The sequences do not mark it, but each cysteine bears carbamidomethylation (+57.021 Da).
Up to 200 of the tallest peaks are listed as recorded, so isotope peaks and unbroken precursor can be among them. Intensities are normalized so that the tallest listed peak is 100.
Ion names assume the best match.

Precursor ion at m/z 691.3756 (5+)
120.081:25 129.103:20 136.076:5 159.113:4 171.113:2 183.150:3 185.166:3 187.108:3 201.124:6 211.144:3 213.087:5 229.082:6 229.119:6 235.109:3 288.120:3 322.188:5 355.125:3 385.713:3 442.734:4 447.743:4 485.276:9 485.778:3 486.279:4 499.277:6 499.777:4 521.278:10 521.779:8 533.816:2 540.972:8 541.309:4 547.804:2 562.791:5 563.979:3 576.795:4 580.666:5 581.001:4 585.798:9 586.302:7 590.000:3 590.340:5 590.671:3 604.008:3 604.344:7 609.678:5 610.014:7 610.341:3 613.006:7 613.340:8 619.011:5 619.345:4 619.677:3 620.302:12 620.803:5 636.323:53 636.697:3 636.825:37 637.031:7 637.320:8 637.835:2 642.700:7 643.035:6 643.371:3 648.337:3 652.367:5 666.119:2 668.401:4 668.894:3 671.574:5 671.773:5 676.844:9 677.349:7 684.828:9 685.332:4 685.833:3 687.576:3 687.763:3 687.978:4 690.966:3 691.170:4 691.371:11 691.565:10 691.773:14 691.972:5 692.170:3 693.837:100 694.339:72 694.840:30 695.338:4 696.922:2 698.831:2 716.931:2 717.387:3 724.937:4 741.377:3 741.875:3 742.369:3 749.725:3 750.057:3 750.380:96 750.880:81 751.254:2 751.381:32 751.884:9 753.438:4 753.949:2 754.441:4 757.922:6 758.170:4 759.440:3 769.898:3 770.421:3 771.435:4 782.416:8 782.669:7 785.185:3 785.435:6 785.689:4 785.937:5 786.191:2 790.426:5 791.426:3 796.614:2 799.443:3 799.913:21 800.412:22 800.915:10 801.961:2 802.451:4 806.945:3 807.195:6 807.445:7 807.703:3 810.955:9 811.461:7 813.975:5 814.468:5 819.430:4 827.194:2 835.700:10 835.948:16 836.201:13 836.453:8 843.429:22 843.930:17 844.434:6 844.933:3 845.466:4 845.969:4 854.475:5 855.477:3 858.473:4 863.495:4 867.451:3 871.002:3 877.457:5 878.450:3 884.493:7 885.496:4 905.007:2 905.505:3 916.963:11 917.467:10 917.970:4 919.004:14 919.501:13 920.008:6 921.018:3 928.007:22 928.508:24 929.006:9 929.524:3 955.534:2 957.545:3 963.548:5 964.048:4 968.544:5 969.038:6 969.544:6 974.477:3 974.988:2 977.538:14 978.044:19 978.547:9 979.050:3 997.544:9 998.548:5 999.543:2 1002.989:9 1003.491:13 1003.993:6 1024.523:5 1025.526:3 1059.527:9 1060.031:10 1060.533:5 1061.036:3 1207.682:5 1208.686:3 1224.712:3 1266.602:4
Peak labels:
- 120.081: imm. F
- 159.113: int. SV-CO
- 171.113: int. GL
- 183.150: int. IP-CO
- 187.108: int. SV
- 201.124: int. SI
- 211.144: int. IP
- 229.082: b2
- 229.119: int. ID
- 235.109: int. FS
- 288.120: a3
- 322.188: y2
- 355.125: b4-H2O
- 385.713: b7++
- 442.734: b8++
- 447.743: y7++
- 499.277: b9++
- 499.777: b9++ isotope
- 521.278: y8++
- 521.779: y8++ isotope
- 540.972: b15+++
- 541.309: b15+++ isotope
- 547.804: b10++
- 576.795: y9-H2O++
- 585.798: y9++
- 586.302: y9++ isotope
- 590.000: b16+++
- 604.344: b11++
- 619.011: b17+++
- 619.345: b17+++ isotope
- 619.677: b17+++ 2nd isotope
- 636.323: y10++
- 636.825: y10++ isotope
- 684.828: y11-H2O++
- 685.332: y11-H2O++ isotope
- 685.833: y11-H2O++ 2nd isotope
- 687.763: prec-H2O^5
- 691.371: prec^5
- 691.565: prec^5 isotope
- 691.773: prec^5 2nd isotope
- 691.972: prec^5 3rd isotope
- 693.837: y11++
- 694.339: y11++ isotope
- 694.840: y11++ 2nd isotope
- 695.338: y11++ 3rd isotope
- 724.937: b13++
- 741.377: y12-H2O++
- 741.875: y12-H2O++ isotope
- 750.380: y12++
- 750.880: y12++ isotope
- 751.381: y12++ 2nd isotope
- 751.884: y12++ 3rd isotope
- 753.438: b14++
- 770.421: b7
- 790.426: y6-NH3
- 791.426: y6-NH3 isotope
- 799.913: y13++
- 800.412: y13++ isotope
- 800.915: y13++ 2nd isotope
- 802.451: b15-NH3++
- 807.445: y6
- 810.955: b15++
- 811.461: b15++ isotope
- 819.430: y21+++
- 843.429: y14++
- 843.930: y14++ isotope
- 844.434: y14++ 2nd isotope
- 844.933: y14++ 3rd isotope
- 877.457: y7-NH3
- 884.493: b16++
- 916.963: y15++
- 917.467: y15++ isotope
- 917.970: y15++ 2nd isotope
- 919.004: b17-H2O++
- 919.501: b17-H2O++ isotope
- 920.008: b17-H2O++ 2nd isotope
- 928.007: b17++
- 928.508: b17++ isotope
- 929.006: b17++ 2nd isotope
- 968.544: b18-H2O++
- 969.038: b18-H2O++ isotope
- 969.544: a9
- 974.477: y16++
- 977.538: b18++
- 978.044: b18++ isotope
- 978.547: b18++ 2nd isotope
- 979.050: b18++ 3rd isotope
- 997.544: b9
- 998.548: b9 isotope
- 999.543: b9 2nd isotope
- 1002.989: y17++
- 1003.491: y17++ isotope
- 1003.993: y17++ 2nd isotope
- 1024.523: y8-NH3
- 1025.526: y8-NH3 isotope
- 1059.527: y18++
- 1060.031: y18++ isotope
- 1060.533: y18++ 2nd isotope
- 1061.036: y18++ 3rd isotope
- 1207.682: b11
- 1208.686: b11 isotope
Proposed peptides:
1) (ac)-ADSGLKRNIPIKLGDFSVIDTEFSSIRERF [90%]
Monoisotopic mass: 3451.8100 Da
Intensity explained: 72%
Measured neutral mass: 3451.842 Da
Stretches of unproven order: A1-D2, S3-R7, S25-E28, R29-F30

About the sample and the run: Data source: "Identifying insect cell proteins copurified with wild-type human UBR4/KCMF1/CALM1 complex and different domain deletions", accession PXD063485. Sampled organism(s): Trichoplusia ni. Recorded for this sample: strain: High Five cells; material: purified recombinant human UBR4/KCMF1/CALM1 complex with copurified insect proteins; extract: HisTrap affinity and size-exclusion purification. Enzyme used for proteolysis: Asp-N. Spectra from Orbitrap Exploris 480, fragmentation method HCD.